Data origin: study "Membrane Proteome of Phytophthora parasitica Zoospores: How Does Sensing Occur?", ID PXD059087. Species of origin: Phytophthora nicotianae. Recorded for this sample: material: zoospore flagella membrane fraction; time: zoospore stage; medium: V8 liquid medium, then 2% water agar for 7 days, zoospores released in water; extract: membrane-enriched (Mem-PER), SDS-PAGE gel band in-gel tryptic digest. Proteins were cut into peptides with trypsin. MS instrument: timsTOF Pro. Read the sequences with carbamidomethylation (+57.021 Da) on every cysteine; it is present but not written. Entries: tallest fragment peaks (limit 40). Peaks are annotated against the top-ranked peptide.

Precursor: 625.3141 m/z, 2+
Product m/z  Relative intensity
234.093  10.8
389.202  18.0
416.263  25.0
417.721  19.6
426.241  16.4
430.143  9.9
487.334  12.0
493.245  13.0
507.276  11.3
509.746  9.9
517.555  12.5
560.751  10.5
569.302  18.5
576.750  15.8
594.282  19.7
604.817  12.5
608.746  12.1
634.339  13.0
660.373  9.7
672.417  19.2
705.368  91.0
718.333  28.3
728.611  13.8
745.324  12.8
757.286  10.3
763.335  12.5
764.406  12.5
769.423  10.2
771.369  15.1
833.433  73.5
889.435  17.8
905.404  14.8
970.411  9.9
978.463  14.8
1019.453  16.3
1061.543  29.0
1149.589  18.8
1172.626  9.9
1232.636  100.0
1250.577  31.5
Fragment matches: [(705.368, "y7+"), (833.433, "y8+"), (1061.543, "y10+"), (416.263, "y4+"), (905.404, "b9+"), (634.339, "y6+"), (745.324, "b7-H2O+"), (763.335, "b7+")]
Sequences that fit:
* STDLQAM[Oxidation]AAGLR | very strong, 99%
PTMs: oxidation on M7
Chemical formula: C50H88N16O19S
Monoisotopic mass: 1248.6132 Da
Explained intensity: 33%
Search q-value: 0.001
Order not fixed by the main ion series: S1-T2, D3-L4, G10-R12